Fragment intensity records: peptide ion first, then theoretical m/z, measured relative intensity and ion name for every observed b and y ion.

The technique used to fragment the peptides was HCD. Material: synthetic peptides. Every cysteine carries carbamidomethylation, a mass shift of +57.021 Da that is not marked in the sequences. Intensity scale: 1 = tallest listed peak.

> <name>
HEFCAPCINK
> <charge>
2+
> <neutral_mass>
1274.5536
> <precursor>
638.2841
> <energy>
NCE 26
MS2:
147.113 Th, 0.11 y1;
261.156 Th, 0.34 y2;
267.109 Th, 0.95 b2;
371.652 Th, 0.01 b6^2;
374.240 Th, 0.08 y3;
414.177 Th, 0.14 b3;
431.699 Th, 0.01 y7^2;
451.668 Th, 0.01 b7^2;
534.270 Th, 0.05 y4;
569.755 Th, 0.01 y9^2;
574.208 Th, 0.12 b4;
631.323 Th, 0.47 y5;
645.245 Th, 0.42 b5;
702.360 Th, 0.17 y6;
742.298 Th, 0.03 b6;
862.391 Th, 0.23 y7;
902.328 Th, 0.21 b7;
1009.459 Th, 1.00 y8;
1015.412 Th, 0.23 b8;
1129.455 Th, 0.11 b9;
1138.502 Th, 0.39 y9

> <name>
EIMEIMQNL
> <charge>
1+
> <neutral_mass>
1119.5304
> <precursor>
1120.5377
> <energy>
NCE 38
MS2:
132.102 Th, 0.16 y1;
243.134 Th, 1.00 b2;
374.174 Th, 0.59 b3;
503.217 Th, 0.42 b4

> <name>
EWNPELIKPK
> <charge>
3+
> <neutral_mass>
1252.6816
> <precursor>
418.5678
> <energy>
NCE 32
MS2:
147.113 Th, 0.11 y1;
243.176 Th, 0.02 y4^2;
244.166 Th, 0.85 y2;
299.718 Th, 0.02 y5^2;
316.129 Th, 0.06 b2;
364.239 Th, 0.01 y6^2;
372.261 Th, 0.31 y3;
412.766 Th, 1.00 y7^2;
430.172 Th, 0.07 b3;
469.787 Th, 0.08 y8^2;
485.345 Th, 0.28 y4;
527.225 Th, 0.02 b4;
598.429 Th, 0.53 y5;
727.471 Th, 0.32 y6;
824.524 Th, 0.07 y7

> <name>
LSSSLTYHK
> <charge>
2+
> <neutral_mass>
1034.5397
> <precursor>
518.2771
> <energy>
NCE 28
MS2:
147.113 Th, 0.37 y1;
201.123 Th, 0.58 b2;
284.172 Th, 0.16 y2;
418.219 Th, 0.39 y7^2;
447.235 Th, 0.15 y3;
461.735 Th, 0.56 y8^2;
548.283 Th, 0.27 y4;
661.367 Th, 0.15 y5;
748.399 Th, 0.32 y6;
835.431 Th, 1.00 y7;
889.441 Th, 0.10 b8;
922.463 Th, 0.73 y8

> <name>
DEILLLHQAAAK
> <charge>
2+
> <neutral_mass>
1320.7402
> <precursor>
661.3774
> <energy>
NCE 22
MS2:
147.113 Th, 0.21 y1;
218.150 Th, 0.23 y2;
245.077 Th, 0.51 b2;
289.187 Th, 0.16 y3;
358.161 Th, 0.84 b3;
360.224 Th, 0.13 y4;
369.716 Th, 0.01 y7^2;
426.259 Th, 0.08 y8^2;
471.245 Th, 0.77 b4;
482.801 Th, 0.48 y9^2;
488.283 Th, 0.29 y5;
517.287 Th, 0.02 b9^2;
539.343 Th, 0.66 y10^2;
552.806 Th, 0.03 b10^2;
584.329 Th, 0.51 b5;
588.325 Th, 0.02 b11^2;
603.864 Th, 0.21 y11^2;
625.342 Th, 1.00 y6;
697.413 Th, 0.28 b6;
738.426 Th, 0.95 y7;
834.472 Th, 0.16 b7;
851.510 Th, 0.81 y8;
962.531 Th, 0.09 b8;
964.594 Th, 0.51 y9;
1033.568 Th, 0.11 b9;
1077.678 Th, 0.07 y10;
1104.605 Th, 0.21 b10;
1175.642 Th, 0.23 b11

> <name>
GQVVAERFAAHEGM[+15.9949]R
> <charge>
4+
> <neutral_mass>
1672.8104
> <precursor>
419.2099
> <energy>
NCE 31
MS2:
175.119 Th, 0.23 y1;
186.087 Th, 1.00 b2;
285.156 Th, 0.09 b3;
323.142 Th, 0.33 y5^2;
358.661 Th, 0.07 y6^2;
379.176 Th, 0.26 y3;
407.193 Th, 0.03 y10^3;
430.872 Th, 0.36 y11^3;
463.895 Th, 0.50 y12^3;
496.917 Th, 0.14 y13^3;
508.218 Th, 0.42 y4;
545.764 Th, 0.02 y9^2;
584.304 Th, 0.05 b6;
610.285 Th, 0.15 y10^2;
645.277 Th, 0.13 y5;
645.804 Th, 0.87 y11^2;
695.338 Th, 0.34 y12^2;
716.314 Th, 0.02 y6

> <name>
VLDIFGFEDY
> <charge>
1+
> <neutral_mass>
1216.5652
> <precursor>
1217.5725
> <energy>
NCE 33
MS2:
182.081 Th, 0.08 y1;
213.160 Th, 0.16 b2;
297.108 Th, 0.06 y2;
328.187 Th, 1.00 b3;
426.151 Th, 0.03 y3;
441.271 Th, 0.09 b4;
573.219 Th, 0.01 y4;
588.339 Th, 0.02 b5;
630.241 Th, 0.01 y5;
645.361 Th, 0.03 b6;
777.309 Th, 0.02 y6;
792.429 Th, 0.01 b7;
890.393 Th, 0.01 y7;
921.472 Th, 0.01 b8;
1036.499 Th, 0.01 b9